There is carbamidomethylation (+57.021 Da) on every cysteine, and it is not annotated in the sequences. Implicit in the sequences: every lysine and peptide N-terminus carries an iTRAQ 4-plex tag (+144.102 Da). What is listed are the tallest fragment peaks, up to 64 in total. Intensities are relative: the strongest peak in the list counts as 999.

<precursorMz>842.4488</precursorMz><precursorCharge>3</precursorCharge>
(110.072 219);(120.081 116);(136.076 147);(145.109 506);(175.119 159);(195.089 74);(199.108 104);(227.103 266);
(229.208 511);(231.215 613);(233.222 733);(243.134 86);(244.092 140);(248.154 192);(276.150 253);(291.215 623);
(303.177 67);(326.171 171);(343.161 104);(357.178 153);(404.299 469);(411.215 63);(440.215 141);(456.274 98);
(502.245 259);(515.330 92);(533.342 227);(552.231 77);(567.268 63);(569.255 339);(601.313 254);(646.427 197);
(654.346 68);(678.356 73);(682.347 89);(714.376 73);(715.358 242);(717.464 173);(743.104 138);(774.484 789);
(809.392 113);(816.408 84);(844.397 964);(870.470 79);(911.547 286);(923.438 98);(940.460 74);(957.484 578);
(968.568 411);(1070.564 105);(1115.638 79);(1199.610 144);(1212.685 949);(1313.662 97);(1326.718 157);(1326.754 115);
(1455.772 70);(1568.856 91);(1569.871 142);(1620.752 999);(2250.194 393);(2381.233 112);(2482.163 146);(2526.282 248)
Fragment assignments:
| m/z | ion |
|---|---|
| 844.40 | b6 |
| 1212.69 | y10 |
| 774.48 | y6 |
| 291.22 | y1 |
| 957.48 | b7 |
| 145.11 | intact tag |
| 404.30 | y2 |
| 968.57 | y8 |
| 2250.19 | y19 |
| 569.26 | int. PEVNE |
| 911.55 | y7 |
| 227.10 | int. PE |
| 502.25 | b3 |
| 601.31 | b4 |
| 276.15 | b1 |
| 715.36 | b5 |
| 533.34 | y3 |
| 110.07 | Imm-H |
| 646.43 | y4 |
| 248.15 | a1 |
| 717.46 | y5 |
| 326.17 | int. PEV |
| 1326.72 | y11 |
| 357.18 | int. NEI |
| 1199.61 | b9 |
| 1569.87 | y13 13C |
| 440.22 | int. PEVN |
| 244.09 | int. NE |
| 120.08 | Imm-F |
| 1070.56 | b8 |
| 199.11 | int. PE-CO |
| 343.16 | int. EVN |
| 456.27 | y7 2+ |
| 1313.66 | b10 |
| 515.33 | y3-H2O |
| 1568.86 | y13 |
| 243.13 | int. EI |
| 816.41 | a6 |
| 1115.64 | y9 |
| 940.46 | b16 2+ |
| 195.09 | int. GH |
| 1455.77 | y12 |
| 567.27 | int. PFGHGA |
Best match: MPEVNEILENPFGHGALELK (99%)
Mods: only the fixed ones | Molecular formula: C108[13C]6H181N27[15N]2O33S | Precursor error: +0.3 ppm | Explained intensity: 70% | Bond coverage: 18 of 19

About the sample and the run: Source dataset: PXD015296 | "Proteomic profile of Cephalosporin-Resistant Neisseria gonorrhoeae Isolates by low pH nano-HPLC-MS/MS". The origin of the sample is Neisseria gonorrhoeae. The study compares the whole-cell proteomes of three extended-spectrum cephalosporin-resistant Neisseria gonorrhoeae clinical isolates with the susceptible reference strain ATCC 49226 to explore resistance mechanisms. All four strains were labelled with iTRAQ 4plex, mixed, and fractionated by high-pH reversed-phase chromatography before low-pH nano-LC-MS/MS. Cells grown 20 h on GC agar, lysed in urea/SDS with sonication, reduced, alkylated, acetone-precipitated, trypsin-digested, iTRAQ 4plex labelled and pooled; high-pH RP fractionation into 12 fractions; nano-LC C18 on Q Exactive. Sample conditions: material: cells; medium: GC agar; time: 20 h growth; extract: whole-cell lysate, tryptic peptides; itraq channels: reference strain ATCC 49226 (114) and three cephalosporin-resistant clinical isolates (115, 116, 117). Digestion protease: trypsin. The instrument in this experiment was Q Exactive.